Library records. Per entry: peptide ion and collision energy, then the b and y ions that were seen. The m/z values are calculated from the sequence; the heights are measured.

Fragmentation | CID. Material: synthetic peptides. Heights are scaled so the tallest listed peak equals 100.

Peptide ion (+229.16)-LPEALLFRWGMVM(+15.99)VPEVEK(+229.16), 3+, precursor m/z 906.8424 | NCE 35
[343.254] 23 "b1+"
[376.276] 9 "y1+"
[505.318] 5 "y2+"
[569.350] 5 "b3+"
[604.387] 9 "y3+"
[772.436] 5 "b11++"
[821.971] 9 "b12++"
[830.482] 45 "y5+"
[866.555] 5 "b6+"
[895.488] 5 "b13++"
[929.551] 5 "y6+"
[945.023] 14 "b14++"
[1013.623] 5 "b7+"
[1058.070] 5 "b16++"
[1075.589] 14 "y16++"
[1172.126] 9 "b18++"
[1188.636] 100 "y18++"

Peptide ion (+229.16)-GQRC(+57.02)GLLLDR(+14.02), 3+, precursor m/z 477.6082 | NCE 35
[189.135] 27 "y1+"
[265.668] 2 "y4++"
[286.179] 8 "b3++"
[287.192] 3 "b1+"
[304.162] 4 "y2+"
[366.195] 3 "b4++"
[394.705] 3 "b5++"
[415.250] 4 "b2+"
[417.246] 12 "y3+"
[451.247] 6 "b6++"
[507.789] 10 "b7++"
[508.787] 4 "y8++"
[530.330] 18 "y4+"
[564.331] 8 "b8++"
[572.816] 6 "y9++"
[621.845] 100 "b9++"
[643.414] 4 "y5+"
[700.435] 11 "y6+"
[860.466] 4 "y7+"
[1014.572] 1 "b7+"

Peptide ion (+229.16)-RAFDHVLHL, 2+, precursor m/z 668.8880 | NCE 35
[269.161] 20 "y2+"
[360.206] 5 "b4++"
[382.245] 12 "y3+"
[386.271] 3 "b1+"
[428.735] 6 "b5++"
[457.308] 1 "b2+"
[478.269] 12 "b6++"
[481.313] 3 "y4+"
[534.811] 29 "b7++"
[603.341] 54 "b8++"
[604.377] 66 "b3+"
[618.372] 63 "y5+"
[719.404] 100 "b4+"
[733.399] 2 "y6+"
[856.463] 8 "b5+"
[951.505] 3 "y8+"
[955.531] 22 "b6+"
[1068.615] 48 "b7+"

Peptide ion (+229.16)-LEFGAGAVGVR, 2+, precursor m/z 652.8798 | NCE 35
[274.187] 2 "y2+"
[315.190] 23 "y7++"
[331.209] 6 "y3+"
[343.254] 41 "b1+"
[430.277] 7 "y4+"
[472.297] 85 "b2+"
[501.314] 3 "y5+"
[558.336] 16 "y6+"
[619.365] 27 "b3+"
[629.373] 13 "y7+"
[676.387] 13 "b4+"
[686.394] 47 "y8+"
[747.424] 19 "b5+"
[804.445] 27 "b6+"
[833.463] 100 "y9+"
[875.482] 62 "b7+"
[962.505] 88 "y10+"
[974.551] 51 "b8+"
[1031.572] 38 "b9+"
[1130.641] 32 "b10+"

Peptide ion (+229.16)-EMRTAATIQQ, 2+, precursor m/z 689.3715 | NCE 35
[275.135] 2 "y2+"
[359.213] 5 "b1+"
[445.242] 3 "b6++"
[490.253] 2 "b2+"
[495.766] 12 "b7++"
[552.308] 12 "b8++"
[560.304] 5 "y5+"
[616.337] 100 "b9++"
[646.354] 3 "b3+"
[747.402] 1 "b4+"
[818.439] 2 "b5+"
[888.490] 2 "y8+"
[889.476] 6 "b6+"
[990.524] 7 "b7+"
[1019.530] 8 "y9+"
[1103.608] 17 "b8+"
[1231.667] 10 "b9+"

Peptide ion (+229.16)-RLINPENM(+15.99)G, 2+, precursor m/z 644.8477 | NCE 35
[337.118] 1 "y3+"
[476.793] 8 "b6++"
[499.355] 3 "b2+"
[533.814] 4 "b7++"
[563.213] 8 "y5+"
[607.332] 3 "b8++"
[612.439] 100 "b3+"
[677.256] 2 "y6+"
[726.482] 9 "b4+"
[952.578] 3 "b6+"
[1066.621] 2 "b7+"

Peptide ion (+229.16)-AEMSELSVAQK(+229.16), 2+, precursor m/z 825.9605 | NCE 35
[301.207] 15 "b1+"
[376.276] 45 "y1+"
[430.250] 57 "b2+"
[504.334] 36 "y2+"
[561.290] 33 "b3+"
[575.371] 96 "y3+"
[648.322] 28 "b4+"
[674.440] 38 "y4+"
[675.860] 2 "y10++"
[761.472] 88 "y5+"
[777.365] 100 "b5+"
[874.556] 66 "y6+"
[890.449] 73 "b6+"
[977.481] 61 "b7+"
[1003.599] 26 "y7+"
[1076.550] 26 "b8+"
[1090.631] 57 "y8+"
[1147.587] 49 "b9+"
[1221.671] 52 "y9+"
[1275.645] 28 "b10+"
[1350.714] 29 "y10+"

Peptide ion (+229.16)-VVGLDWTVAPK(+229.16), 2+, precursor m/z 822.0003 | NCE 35
[329.239] 13 "b1+"
[372.744] 1 "y5++"
[376.276] 23 "y1+"
[428.307] 13 "b2+"
[473.328] 100 "y2+"
[485.328] 13 "b3+"
[544.366] 34 "y3+"
[598.413] 13 "b4+"
[643.434] 16 "y4+"
[657.885] 1 "y10++"
[713.440] 97 "b5+"
[744.482] 20 "y5+"
[899.519] 18 "b6+"
[930.561] 69 "y6+"
[1000.567] 26 "b7+"
[1045.588] 18 "y7+"
[1099.635] 32 "b8+"
[1158.672] 4 "y8+"
[1170.672] 71 "b9+"
[1215.693] 20 "y9+"
[1267.725] 2 "b10+"
[1314.762] 21 "y10+"

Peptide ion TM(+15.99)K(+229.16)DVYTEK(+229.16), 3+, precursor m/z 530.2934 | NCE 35
[249.090] 2 "b2+"
[303.678] 9 "b3++"
[361.191] 25 "b4++"
[376.276] 34 "y1+"
[385.218] 15 "y4++"
[410.725] 100 "b5++"
[434.753] 3 "y5++"
[492.257] 58 "b6++"
[505.318] 40 "y2+"
[542.781] 13 "b7++"
[606.366] 72 "y3+"
[607.302] 31 "b8++"
[670.895] 5 "y7++"
[721.375] 6 "b4+"
[769.429] 79 "y4+"
[820.444] 10 "b5+"
[868.498] 2 "y5+"
[983.525] 2 "y6+"

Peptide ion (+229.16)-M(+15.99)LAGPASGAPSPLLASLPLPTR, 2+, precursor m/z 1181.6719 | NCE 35
[561.327] 11 "b3+"
[583.356] 22 "y5+"
[783.472] 11 "y7+"
[854.509] 11 "y8+"
[1001.529] 22 "b9+"
[1361.815] 100 "y13+"
[1432.852] 11 "y14+"
[1489.874] 33 "y15+"
[1576.906] 22 "y16+"
[1744.996] 33 "y18+"
[1802.017] 44 "y19+"
[1873.054] 22 "y20+"